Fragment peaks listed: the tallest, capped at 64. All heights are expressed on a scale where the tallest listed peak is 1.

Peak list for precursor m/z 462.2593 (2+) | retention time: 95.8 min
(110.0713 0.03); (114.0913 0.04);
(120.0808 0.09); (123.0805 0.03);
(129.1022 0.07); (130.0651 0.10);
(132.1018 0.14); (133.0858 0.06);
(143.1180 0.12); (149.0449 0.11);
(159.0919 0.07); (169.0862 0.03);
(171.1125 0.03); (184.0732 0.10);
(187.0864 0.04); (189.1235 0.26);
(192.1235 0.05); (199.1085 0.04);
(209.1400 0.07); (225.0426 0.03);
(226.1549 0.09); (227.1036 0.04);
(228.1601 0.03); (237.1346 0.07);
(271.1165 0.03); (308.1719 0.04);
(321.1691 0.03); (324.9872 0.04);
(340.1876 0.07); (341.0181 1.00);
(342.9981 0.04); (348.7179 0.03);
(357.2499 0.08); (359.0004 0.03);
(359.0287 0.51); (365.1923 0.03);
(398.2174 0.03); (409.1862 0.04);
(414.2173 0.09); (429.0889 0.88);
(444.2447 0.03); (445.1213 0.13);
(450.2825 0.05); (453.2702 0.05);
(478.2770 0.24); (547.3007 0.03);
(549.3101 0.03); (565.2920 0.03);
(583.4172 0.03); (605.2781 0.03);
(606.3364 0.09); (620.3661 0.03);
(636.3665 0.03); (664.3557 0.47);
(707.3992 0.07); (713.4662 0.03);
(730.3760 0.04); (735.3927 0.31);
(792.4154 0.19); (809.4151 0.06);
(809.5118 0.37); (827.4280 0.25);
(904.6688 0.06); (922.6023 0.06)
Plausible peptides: {"HVAGLWAGL": "99%"}
PTMs: none; Calculated mass: 922.5025 Da; Mass error: +1.7 ppm; Matched intensity: 29%; Bond coverage: 7 of 8; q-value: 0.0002; Measured neutral mass: 922.504 Da
Annotation: b6 (664.3557), b7 (735.3927), y2 (189.1235), b5 (478.2770), b8 (792.4154), y1 (132.1018), imm W (159.0919), a7 (707.3992), a2 (209.1400), b2 (237.1346), a5 (450.2825), y1-H2O (114.0913), b3 (308.1719), b4 (365.1923), imm H (110.0713), y2-H2O (171.1125)

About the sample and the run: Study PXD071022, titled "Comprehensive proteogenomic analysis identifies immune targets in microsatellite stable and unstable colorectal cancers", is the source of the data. Origin (species): Homo sapiens. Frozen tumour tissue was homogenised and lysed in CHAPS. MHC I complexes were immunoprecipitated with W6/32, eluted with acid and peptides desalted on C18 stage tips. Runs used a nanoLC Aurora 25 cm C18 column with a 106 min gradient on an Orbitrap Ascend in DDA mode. Sample details: material: primary tumor tissue (colon); clinical group: gastrointestinal stromal tumor; extract: HLA class I peptides (W6/32 immunoprecipitation). Measurement was carried out with no protease digestion. For these measurements the instrument was Orbitrap Ascend.